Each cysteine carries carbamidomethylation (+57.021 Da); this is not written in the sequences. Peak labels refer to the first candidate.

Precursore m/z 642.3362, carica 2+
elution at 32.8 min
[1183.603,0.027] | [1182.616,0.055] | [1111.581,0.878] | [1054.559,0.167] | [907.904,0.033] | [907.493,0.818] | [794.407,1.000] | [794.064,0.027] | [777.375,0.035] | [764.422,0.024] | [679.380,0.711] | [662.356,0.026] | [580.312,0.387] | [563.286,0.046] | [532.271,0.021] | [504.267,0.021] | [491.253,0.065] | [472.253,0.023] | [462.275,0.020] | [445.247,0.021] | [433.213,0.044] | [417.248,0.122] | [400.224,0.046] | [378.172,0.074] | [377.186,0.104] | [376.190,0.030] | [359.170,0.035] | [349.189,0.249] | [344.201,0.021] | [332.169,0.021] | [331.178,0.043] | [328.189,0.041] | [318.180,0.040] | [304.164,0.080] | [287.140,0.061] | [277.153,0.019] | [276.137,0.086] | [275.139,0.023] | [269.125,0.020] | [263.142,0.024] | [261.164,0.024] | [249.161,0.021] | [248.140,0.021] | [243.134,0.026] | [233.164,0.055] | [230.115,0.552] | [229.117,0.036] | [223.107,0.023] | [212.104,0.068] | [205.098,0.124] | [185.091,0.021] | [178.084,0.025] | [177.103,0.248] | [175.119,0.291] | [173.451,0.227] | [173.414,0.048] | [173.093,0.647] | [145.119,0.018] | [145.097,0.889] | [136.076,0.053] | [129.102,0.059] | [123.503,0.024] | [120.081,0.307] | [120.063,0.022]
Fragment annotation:
794.407: y6+
145.097: a2+
1111.581: y9+
907.493: y7+
679.380: y5+
173.093: b2+
230.115: b3+
580.312: y4+
120.081: immonium F
175.119: y1+
349.189: a4+
177.103: int. GF-CO
1054.559: y8+
205.098: int. GF
417.248: y3+
377.186: b4+
276.137: int. AGF
304.164: y2+
212.104: b3-H2O+
491.253: int. LDVY
1182.616: y10+
136.076: immonium Y
563.286: y4-NH3+
400.224: y3-NH3+
433.213: int. GFLD
328.189: int. LDV
318.180: int. GFL
229.117: int. LD
777.375: y6-NH3+
359.170: b4-H2O+
376.190: int. FLD
243.134: int. IE
662.356: y5-NH3+
263.142: int. VY
472.253: b5-H2O+
445.247: y7-H2O++
Candidates, best first:
1) TAGFLDVYIER (99%)
Formula: C59H90N14O18; Calculated monoisotopic mass: 1282.6558 Da; Mass error: +1.6 ppm; Backbone bonds with an ion: 10 of 10; Protein match: Formate acetyltransferase (pflB, D5RDZ7); Position in protein: 267-277; Observed mass: 1282.658 Da; Order not shown by the fragments: none

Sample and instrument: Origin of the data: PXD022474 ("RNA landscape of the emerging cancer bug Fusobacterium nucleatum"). The sample analysed here came from Fusobacterium nucleatum subsp. nucleatum ATCC 23726. The sample: strain: ATCC 23726. Enzymatic digestion was performed using trypsin. Recorded with HCD fragmentation (instrument: Orbitrap Fusion).